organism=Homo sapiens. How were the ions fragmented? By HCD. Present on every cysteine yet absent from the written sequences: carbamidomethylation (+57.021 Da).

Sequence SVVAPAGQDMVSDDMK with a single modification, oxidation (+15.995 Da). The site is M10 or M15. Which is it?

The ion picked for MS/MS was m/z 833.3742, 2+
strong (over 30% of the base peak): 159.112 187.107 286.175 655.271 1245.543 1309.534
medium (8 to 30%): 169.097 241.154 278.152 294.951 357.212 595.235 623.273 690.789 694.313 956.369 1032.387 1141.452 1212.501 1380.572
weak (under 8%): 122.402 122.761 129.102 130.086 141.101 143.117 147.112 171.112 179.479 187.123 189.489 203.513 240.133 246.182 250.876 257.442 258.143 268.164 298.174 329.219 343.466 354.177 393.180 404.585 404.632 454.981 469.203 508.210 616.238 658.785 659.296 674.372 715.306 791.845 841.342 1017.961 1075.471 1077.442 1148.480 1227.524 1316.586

The answer is M10, corresponding to SVVAPAGQDM[Oxidation]VSDDMK. When tested against y2+ at 278.152, y5+ at 595.235 and y6+ at 694.313, the placement at M10 holds and the placement at M15 does not.

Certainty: 0.99
Fragment annotation: 129.102: y1-H2O+; 130.086: y1-NH3+; 143.117: int. VA-CO; 147.112: y1+; 159.112: a2+; 169.097: b2-H2O+; 171.112: int. VA; 187.107: b2+; 240.133: int. APA; 268.164: b3-H2O+; 278.152: y2+; 286.175: b3+; 329.219: a4+; 354.177: int. PAGQ; 357.212: b4+; 393.180: y3+; 469.203: int. PAGQD; 508.210: y4+; 595.235: y5+; 616.238: int. PAGQDM[Oxidation]; 623.273: y12-CH4SO++; 655.271: y12++; 690.789: y13++; 694.313: y6+; 841.342: y7+; 956.369: y8+; 1077.442: y10-CH4SO+; 1141.452: y10+; 1148.480: y11-CH4SO+; 1245.543: y12-CH4SO+; 1309.534: y12+; 1380.572: y13+